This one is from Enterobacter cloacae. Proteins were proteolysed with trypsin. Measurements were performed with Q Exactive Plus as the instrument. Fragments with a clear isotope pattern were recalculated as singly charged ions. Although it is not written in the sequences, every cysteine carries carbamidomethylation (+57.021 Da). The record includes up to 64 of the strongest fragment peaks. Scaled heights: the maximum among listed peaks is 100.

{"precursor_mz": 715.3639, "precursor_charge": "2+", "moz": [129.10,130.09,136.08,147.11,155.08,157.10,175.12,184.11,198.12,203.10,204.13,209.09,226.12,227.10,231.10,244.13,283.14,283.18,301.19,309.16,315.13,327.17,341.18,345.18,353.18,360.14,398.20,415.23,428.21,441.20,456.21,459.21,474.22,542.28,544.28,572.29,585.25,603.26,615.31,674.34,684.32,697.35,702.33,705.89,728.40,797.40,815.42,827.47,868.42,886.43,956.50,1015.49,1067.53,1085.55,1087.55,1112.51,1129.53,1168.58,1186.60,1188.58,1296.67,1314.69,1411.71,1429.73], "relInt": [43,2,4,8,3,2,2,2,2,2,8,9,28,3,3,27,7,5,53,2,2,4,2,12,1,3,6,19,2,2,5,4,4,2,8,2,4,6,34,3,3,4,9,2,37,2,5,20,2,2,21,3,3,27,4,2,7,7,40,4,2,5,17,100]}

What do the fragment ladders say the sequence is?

The precursor at m/z 715.3639, charge 2+, has a neutral mass of 1428.713 Da.

Reading from the C-terminal end, the y series starts at water plus a proton (19.018):
y1 147.11: +128.09 = K
y2 204.13: +57.02 = G
y3 301.19: +97.06 = P
y4 415.23: +114.04 = N
y5 544.28: +129.05 = E
y6 615.31: +71.03 = A
y7 728.40: +113.09 = L/I
y8 827.47: +99.07 = V
y9 956.50: +129.03 = E
y10 1085.55: +129.05 = E
y11 1186.60: +101.05 = T
y12 1314.69: +128.09 = K
From the last y ion to the whole peptide (MH+): 115.03 = D

Take a proton (1.007) as the start and read the b series from the N-terminus:
b2 244.13: +243.12 = a gap that may be D + K, or R + S (this step gives no order)
b3 345.18: +101.05 = T
b4 474.22: +129.04 = E
b5 603.26: +129.04 = E
b6 702.33: +99.07 = V
b7 815.42: +113.09 = L/I
b9 1015.49: +200.07 = a gap that may be A + E (this step gives no order)
b10 1129.53: +114.04 = N
Between the last b ion and the whole peptide (MH+ - H2O): 282.18 = residues not identified by this step

Peptide: DKTEEVIAENPGK | calculated mass: 1428.710 Da. Caveat: nothing in these steps tells L from I.

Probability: 99%
What each peak is:
y1-H2O+ 129.10
y1-NH3+ 130.09
y1+ 147.11
int PG 155.08
int TE-CO 203.10
y2+ 204.13
b2-H2O+ 226.12
b2-NH3+ 227.10
int TE 231.10
b2+ 244.13
y3-H2O+ 283.18
y3+ 301.19
int AEN 315.13
b3-H2O+ 327.17
b3+ 345.18
int TEE 360.14
y4-NH3+ 398.20
y4+ 415.23
int IAEN 428.21
b4-H2O+ 456.21
int TEEV 459.21
b4+ 474.22
y5+ 544.28
b5-H2O+ 585.25
b5+ 603.26
y6+ 615.31
a6+ 674.34
b6-H2O+ 684.32
b6+ 702.33
y7+ 728.40
b7-H2O+ 797.40
b7+ 815.42
y8+ 827.47
y9+ 956.50
b9+ 1015.49
y10-H2O+ 1067.53
y10+ 1085.55
b10-NH3+ 1112.51
b10+ 1129.53
y11-H2O+ 1168.58
y11+ 1186.60
y12-H2O+ 1296.67
y12+ 1314.69
prec+ 1429.73